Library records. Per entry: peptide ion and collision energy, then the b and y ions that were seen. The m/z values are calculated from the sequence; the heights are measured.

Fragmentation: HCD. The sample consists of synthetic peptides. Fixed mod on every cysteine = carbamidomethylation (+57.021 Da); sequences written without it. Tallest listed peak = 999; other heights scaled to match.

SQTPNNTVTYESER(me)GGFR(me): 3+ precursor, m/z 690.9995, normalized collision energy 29
189.135:10 (y1)
216.098:320 (b2)
317.146:130 (b3)
564.775:30 (y9++)
615.299:90 (y10++)
664.833:110 (y11++)
715.357:80 (y12++)
772.379:100 (y13++)
829.400:110 (y14++)
836.437:20 (y7)
877.926:999 (y15++)
928.450:370 (y16++)

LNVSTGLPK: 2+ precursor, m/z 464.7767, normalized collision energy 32
147.113:300 (y1)
228.134:759 (b2)
244.166:999 (y2)
327.203:50 (b3)
357.250:50 (y3)
414.271:80 (y4)
515.319:250 (y5)
572.304:60 (b6)
602.351:599 (y6)
701.419:509 (y7)
782.441:20 (b8)
815.462:320 (y8)

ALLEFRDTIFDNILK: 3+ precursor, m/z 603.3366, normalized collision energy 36
147.113:659 (y1)
185.128:999 (b2)
187.144:10 (y3++)
260.197:839 (y2)
298.213:70 (b3)
373.281:100 (y3)
375.213:20 (y6++)
487.324:250 (y4)
602.351:170 (y5)
661.343:80 (b11++)
691.377:330 (y11++)
718.364:40 (b12++)
749.419:330 (y6)
755.899:300 (y12++)
812.441:500 (y13++)
831.448:40 (b14++)
845.452:50 (b7)
862.503:40 (y7)
868.983:30 (y14++)
946.499:100 (b8)
963.551:20 (y8)
1059.583:20 (b9)
1078.578:20 (y9)

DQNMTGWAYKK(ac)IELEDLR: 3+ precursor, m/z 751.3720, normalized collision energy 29
175.119:120 (y1)
244.093:919 (b2)
288.203:969 (y2)
358.136:529 (b3)
403.230:120 (y3)
489.176:120 (b4)
532.273:210 (y4)
590.224:80 (b5)
593.346:130 (y9++)
645.357:390 (y5)
674.877:230 (y10++)
710.396:290 (y11++)
774.399:749 (y6)
803.435:210 (y12++)
831.946:759 (y13++)
882.470:999 (y14++)
887.483:460 (y7)
947.990:400 (y15++)
1005.012:919 (y16++)
1057.589:450 (y8)
1185.684:250 (y9)
1348.747:140 (y10)
1419.784:110 (y11)

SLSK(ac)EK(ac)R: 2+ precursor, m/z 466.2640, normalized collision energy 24
175.119:40 (y1)
201.123:290 (b2)
288.155:50 (b3)
322.690:30 (y4++)
345.224:70 (y2)
366.206:529 (y5++)
422.748:80 (y6++)
458.261:10 (b4)
474.267:200 (y3)
644.373:150 (y4)
731.405:999 (y5)

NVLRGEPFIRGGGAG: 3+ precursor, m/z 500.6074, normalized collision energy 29
147.076:40 (y2)
214.119:90 (b2)
335.188:10 (b6++)
383.714:20 (b7++)
416.227:180 (y9++)
474.242:80 (y6)
587.326:260 (y7)
591.841:20 (b10++)
620.352:10 (b11++)
643.852:999 (y13++)
648.862:30 (b12++)
669.368:280 (b6)
677.373:290 (b13++)
693.386:100 (y14++)
712.891:240 (b14++)
734.394:110 (y8)
831.447:120 (y9)
913.489:20 (b8)

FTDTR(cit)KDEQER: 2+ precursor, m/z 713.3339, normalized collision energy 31
175.119:140 (y1)
249.123:140 (b2)
304.162:40 (y2)
364.150:90 (b3)
402.696:40 (y6++)
432.220:110 (y3)
465.198:160 (b4)
481.239:10 (y7++)
531.762:120 (y8++)
561.263:280 (y4)
589.276:80 (y9++)
622.283:40 (b5)
639.800:80 (y10++)
676.290:390 (y5)
804.385:999 (y6)
865.405:10 (b7)
961.470:30 (y7)
1062.517:30 (y8)
1177.544:40 (y9)

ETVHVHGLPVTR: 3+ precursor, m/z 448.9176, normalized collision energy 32
175.119:290 (y1)
231.098:20 (b2)
236.648:270 (y4++)
276.167:110 (y2)
352.180:40 (b6++)
375.235:190 (y3)
380.690:50 (b7++)
439.764:40 (y8++)
467.225:20 (b4)
472.288:999 (y4)
508.293:100 (y9++)
557.828:30 (y10++)
566.293:30 (b5)
585.372:40 (y5)
642.393:200 (y6)
760.374:70 (b7)
779.452:230 (y7)
878.521:80 (y8)

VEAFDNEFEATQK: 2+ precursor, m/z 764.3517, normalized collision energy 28
147.113:70 (y1)
229.118:999 (b2)
275.171:80 (y2)
300.155:539 (b3)
376.219:200 (y3)
447.256:210 (y4)
562.251:40 (b5)
576.299:160 (y5)
614.778:40 (y10++)
650.296:50 (y11++)
714.818:20 (y12++)
723.367:230 (y6)
805.336:20 (b7)
852.410:90 (y7)
966.453:150 (y8)
1081.480:310 (y9)
1228.548:200 (y10)
1299.585:270 (y11)
1428.628:20 (y12)

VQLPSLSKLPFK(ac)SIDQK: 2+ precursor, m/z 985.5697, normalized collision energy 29
147.113:40 (y1)
228.134:999 (b2)
275.171:260 (y2)
341.218:200 (b3)
390.198:160 (y3)
427.261:30 (b8++)
525.303:20 (b5)
590.314:220 (y5)
760.420:90 (y6)
815.464:480 (y14++)
853.514:50 (b8)
872.006:200 (y15++)
966.598:270 (b9)
1004.541:529 (y8)
1117.625:180 (y9)
1245.720:90 (y10)
1332.752:140 (y11)
1629.921:200 (y14)

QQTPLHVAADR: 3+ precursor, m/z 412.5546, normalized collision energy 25
175.119:130 (y1)
257.124:30 (b2)
266.148:20 (y5++)
290.146:20 (y2)
334.677:509 (y6++)
353.188:30 (b6++)
361.183:120 (y3)
391.219:170 (y7++)
432.220:569 (y4)
439.746:999 (y8++)
490.270:529 (y9++)
531.289:529 (y5)
554.299:20 (y10++)
568.309:20 (b5)
668.347:200 (y6)
781.432:30 (y7)
878.484:20 (y8)

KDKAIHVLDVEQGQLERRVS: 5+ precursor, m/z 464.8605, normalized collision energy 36
106.050:90 (y1)
244.129:50 (b2)
259.164:110 (y4++)
323.685:40 (y5++)
340.866:50 (b9+++)
347.206:110 (b6++)
361.219:30 (y3)
372.224:20 (b3)
380.227:100 (y6++)
396.740:210 (b7++)
443.261:20 (b4)
444.257:80 (y7++)
453.282:90 (b8++)
472.767:849 (y8++)
510.795:909 (b9++)
517.320:20 (y4)
521.283:20 (b14+++)
536.797:999 (y9++)
556.345:30 (b5)
560.330:240 (b10++)
601.318:180 (y10++)
624.851:50 (b11++)
650.357:70 (y17+++)
650.852:30 (y11++)
693.404:50 (b6)
708.365:10 (y12++)
792.473:20 (b7)
1020.584:20 (b9)